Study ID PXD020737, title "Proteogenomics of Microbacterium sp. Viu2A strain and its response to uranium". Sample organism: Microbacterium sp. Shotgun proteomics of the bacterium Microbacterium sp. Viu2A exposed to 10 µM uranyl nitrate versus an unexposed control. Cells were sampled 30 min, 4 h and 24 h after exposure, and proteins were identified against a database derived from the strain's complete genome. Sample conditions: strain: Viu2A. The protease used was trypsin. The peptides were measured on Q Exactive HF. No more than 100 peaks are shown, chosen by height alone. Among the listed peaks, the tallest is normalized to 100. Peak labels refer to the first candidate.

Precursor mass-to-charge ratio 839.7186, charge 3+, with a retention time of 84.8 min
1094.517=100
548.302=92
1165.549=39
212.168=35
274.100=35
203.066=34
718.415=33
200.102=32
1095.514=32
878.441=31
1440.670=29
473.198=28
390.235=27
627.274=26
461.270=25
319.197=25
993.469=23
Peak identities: 319.197 y3; 390.235 y4; 461.270 y5; 548.302 y6; 718.415 y8; 878.441 y9; 993.469 y10; 1094.517 y11; 1165.549 y12; 1440.670 y15; 203.066 b2; 274.100 b3; 473.198 b5; 627.274 b7-H2O; 200.102 internal-AQ; 1095.514 y11 13C
Proposed peptide: SDAQATAAFDVSSTATDC[Carbamidomethyl]AVSAATAK
Estimated confidence: 0.99
Modified residues: carbamidomethylation on C18 | Elemental formula: C102H165N29O43S | Precursor mass error: +0.1 ppm | Bond coverage: 13 of 25 | Neutral mass: 2516.134 Da